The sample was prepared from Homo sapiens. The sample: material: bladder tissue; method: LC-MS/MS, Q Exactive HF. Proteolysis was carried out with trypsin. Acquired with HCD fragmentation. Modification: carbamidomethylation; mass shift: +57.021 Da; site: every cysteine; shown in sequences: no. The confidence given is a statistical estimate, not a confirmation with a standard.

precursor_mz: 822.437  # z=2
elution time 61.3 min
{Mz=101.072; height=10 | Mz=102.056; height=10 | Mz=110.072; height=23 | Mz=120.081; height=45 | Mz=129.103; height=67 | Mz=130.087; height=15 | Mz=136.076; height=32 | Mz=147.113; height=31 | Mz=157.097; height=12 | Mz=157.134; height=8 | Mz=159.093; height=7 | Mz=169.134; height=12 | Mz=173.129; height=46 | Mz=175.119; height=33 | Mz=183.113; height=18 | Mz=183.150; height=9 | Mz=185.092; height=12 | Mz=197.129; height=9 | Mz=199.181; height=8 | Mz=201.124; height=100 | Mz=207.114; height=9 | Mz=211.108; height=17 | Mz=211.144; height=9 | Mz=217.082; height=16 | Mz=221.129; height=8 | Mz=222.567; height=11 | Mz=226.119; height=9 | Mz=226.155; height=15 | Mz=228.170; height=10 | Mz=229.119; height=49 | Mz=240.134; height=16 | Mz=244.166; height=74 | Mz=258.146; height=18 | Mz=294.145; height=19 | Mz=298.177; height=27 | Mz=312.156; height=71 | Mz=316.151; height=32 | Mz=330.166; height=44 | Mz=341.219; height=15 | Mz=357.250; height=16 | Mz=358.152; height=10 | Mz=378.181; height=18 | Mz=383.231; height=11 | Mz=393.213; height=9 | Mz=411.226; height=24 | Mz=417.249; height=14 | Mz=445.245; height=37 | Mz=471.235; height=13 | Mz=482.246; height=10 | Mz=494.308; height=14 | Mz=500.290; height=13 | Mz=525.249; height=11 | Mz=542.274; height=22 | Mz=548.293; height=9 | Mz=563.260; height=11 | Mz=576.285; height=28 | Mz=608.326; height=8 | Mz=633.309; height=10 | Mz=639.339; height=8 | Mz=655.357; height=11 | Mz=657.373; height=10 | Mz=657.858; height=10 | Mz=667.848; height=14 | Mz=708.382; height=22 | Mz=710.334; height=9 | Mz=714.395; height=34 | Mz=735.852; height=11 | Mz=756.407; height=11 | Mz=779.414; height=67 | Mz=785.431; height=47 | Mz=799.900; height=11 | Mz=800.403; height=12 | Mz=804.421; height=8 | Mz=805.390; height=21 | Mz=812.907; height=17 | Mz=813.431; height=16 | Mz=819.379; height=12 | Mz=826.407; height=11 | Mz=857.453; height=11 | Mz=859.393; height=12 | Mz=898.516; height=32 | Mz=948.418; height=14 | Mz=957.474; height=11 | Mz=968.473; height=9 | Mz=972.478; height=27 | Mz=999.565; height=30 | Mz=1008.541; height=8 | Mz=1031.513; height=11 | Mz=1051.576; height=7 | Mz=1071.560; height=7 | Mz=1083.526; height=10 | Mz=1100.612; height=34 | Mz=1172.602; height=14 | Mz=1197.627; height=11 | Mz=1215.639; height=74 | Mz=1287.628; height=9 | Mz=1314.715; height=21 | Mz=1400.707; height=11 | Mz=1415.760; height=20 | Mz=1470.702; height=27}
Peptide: EVTVDTTLAGYHLPK
Est. probability: 99%
Modified residues: none
Molecular formula: C74H118N18O24
Theoretical neutral mass: 1642.8566 Da
Matched intensity: 54%
Backbone bonds with an ion: 13 of 14
Protein match: Cytochrome P450 2J2 (CYP2J2, P51589)
Residues: 383-397
Precursor neutral mass: 1642.859 Da
Fragment matches: y1 = 147.113, y2 = 244.166, y3 = 357.250, y4 = 494.308, y5 = 657.373, y6 = 714.395, y7 = 785.431, y8 = 898.516, y9 = 999.565, y9++ = 500.290, y10 = 1100.612, y11 = 1215.639, y11++ = 608.326, y12 = 1314.715, y12++ = 657.858, y13 = 1415.760, y13++ = 708.382, b2 = 229.119, b3 = 330.166, b12 = 1287.628, b13 = 1400.707, y1-H2O = 129.103, y1-NH3 = 130.087, y2-H2O = 226.155, y11-H2O = 1197.627, b2-H2O = 211.108, b3-H2O = 312.156, b4-H2O = 411.226, a1 = 102.056, a2 = 201.124, prec-H2O++ = 813.431, internal-LP-CO = 183.150, internal-LP = 211.144, internal-DT = 217.082, internal-TVD = 316.151, internal-GYH = 358.152, internal-GYHL = 471.235, immonium H = 110.072, immonium Y = 136.076